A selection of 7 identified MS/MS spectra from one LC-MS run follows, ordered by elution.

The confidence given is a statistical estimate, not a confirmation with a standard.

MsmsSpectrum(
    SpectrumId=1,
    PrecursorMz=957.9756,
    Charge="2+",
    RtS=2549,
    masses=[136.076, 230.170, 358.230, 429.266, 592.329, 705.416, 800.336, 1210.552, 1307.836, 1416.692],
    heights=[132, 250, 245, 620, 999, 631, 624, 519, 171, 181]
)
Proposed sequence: [TMT6plex]-QAYLPVVDYNTC[Carbamidomethyl]SR, strong, 90%
Peaks accounted for: 592.329 b3, 705.416 b4, 800.336 y6, 429.266 b2, 1210.552 y10, 230.170 whole tag, 358.230 b1, 136.076 Y immonium

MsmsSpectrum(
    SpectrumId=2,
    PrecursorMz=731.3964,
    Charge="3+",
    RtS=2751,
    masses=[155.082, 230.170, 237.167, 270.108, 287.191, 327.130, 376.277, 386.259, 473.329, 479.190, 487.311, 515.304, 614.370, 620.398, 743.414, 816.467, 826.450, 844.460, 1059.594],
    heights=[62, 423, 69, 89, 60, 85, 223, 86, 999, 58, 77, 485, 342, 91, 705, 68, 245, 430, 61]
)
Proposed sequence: [TMT6plex]-GVEVETITPGDGSTFPK[TMT6plex], very strong, 99%
Peaks accounted for: 473.329 y2, 743.414 b5, 515.304 b3, 844.460 b6, 230.170 whole tag, 614.370 b4, 826.450 b6-H2O, 376.277 y1, 620.398 y3, 270.108 PGD internal, 386.259 b2, 327.130 PGDG internal, 487.311 a3, 237.167 y2(2+), 816.467 a6, 155.082 PG internal, 287.191 b1

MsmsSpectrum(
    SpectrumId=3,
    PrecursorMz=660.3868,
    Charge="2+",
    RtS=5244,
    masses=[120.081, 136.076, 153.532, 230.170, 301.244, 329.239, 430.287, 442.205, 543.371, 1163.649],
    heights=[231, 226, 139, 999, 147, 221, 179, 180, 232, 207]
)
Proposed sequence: [TMT6plex]-VTIPIFNMR, strong, 90%
Peaks accounted for: 230.170 whole tag, 543.371 b3, 120.081 F immonium, 329.239 b1, 430.287 b2, 301.244 a1

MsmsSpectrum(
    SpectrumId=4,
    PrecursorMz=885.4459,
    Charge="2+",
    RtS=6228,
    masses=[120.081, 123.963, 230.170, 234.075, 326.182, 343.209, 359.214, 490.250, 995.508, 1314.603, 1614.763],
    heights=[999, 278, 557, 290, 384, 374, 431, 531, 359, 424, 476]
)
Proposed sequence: [TMT6plex]-EMLGDFMFNIPAR, strong, 90%
Peaks accounted for: 120.081 F immonium, 230.170 whole tag, 490.250 b2, 359.214 b1, 1314.603 b9, 326.182 y3-NH3, 343.209 y3, 995.508 y8

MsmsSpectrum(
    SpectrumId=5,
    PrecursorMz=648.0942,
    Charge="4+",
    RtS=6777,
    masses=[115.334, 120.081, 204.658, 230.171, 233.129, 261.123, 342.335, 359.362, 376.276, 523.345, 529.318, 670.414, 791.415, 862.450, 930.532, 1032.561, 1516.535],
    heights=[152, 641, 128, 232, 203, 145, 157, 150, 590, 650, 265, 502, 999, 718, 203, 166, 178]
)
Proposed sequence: [TMT6plex]-GIEFDAVAVNEEGVPYFFK[TMT6plex], strong, 90%
Peaks accounted for: 791.415 b5, 862.450 b6, 523.345 y2, 120.081 F immonium, 376.276 y1, 670.414 y3, 529.318 b3, 230.171 whole tag, 930.532 y5, 233.129 PY-CO internal, 1032.561 b8, 261.123 PY internal

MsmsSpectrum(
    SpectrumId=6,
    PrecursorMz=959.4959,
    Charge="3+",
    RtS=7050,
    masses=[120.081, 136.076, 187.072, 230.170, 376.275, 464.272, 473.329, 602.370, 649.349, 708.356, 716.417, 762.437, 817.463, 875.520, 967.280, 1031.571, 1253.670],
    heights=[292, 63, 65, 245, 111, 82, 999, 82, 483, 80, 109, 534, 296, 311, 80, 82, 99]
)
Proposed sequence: [TMT6plex]-AYGAGLLSSFGELQYC[Carbamidomethyl]LTNEPK[TMT6plex], strong, 90%
Peaks accounted for: 473.329 y2, 762.437 b6, 649.349 b5, 875.520 b7, 817.463 y5, 120.081 F immonium, 230.170 whole tag, 376.275 y1, 716.417 y4, 1253.670 b11, 602.370 y3, 464.272 b2, 1031.571 b9-H2O, 187.072 GE internal, 136.076 Y immonium

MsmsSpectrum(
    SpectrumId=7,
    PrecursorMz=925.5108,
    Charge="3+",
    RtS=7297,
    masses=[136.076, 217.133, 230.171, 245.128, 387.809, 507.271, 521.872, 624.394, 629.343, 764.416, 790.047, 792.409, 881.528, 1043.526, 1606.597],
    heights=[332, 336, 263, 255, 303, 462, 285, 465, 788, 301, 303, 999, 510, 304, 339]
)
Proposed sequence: [TMT6plex]-TPSNYPPGPWPLPFLGTVFTK[TMT6plex], strong, 90%
Peaks accounted for: 792.409 b5, 629.343 b4, 881.528 y6, 624.394 y3, 217.133 PF-CO internal, 136.076 Y immonium, 1043.526 b8, 764.416 a5, 230.171 whole tag, 245.128 PF internal

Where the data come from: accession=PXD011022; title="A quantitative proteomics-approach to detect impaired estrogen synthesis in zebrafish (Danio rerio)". Sample from Danio rerio. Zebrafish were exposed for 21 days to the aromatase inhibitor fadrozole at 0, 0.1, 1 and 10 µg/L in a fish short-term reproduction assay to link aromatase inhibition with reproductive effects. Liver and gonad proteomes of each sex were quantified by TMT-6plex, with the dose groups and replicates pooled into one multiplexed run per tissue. Sample conditions: material: liver; time: 21 days exposure. The digestion used trypsin. MS/MS acquired on Q Exactive.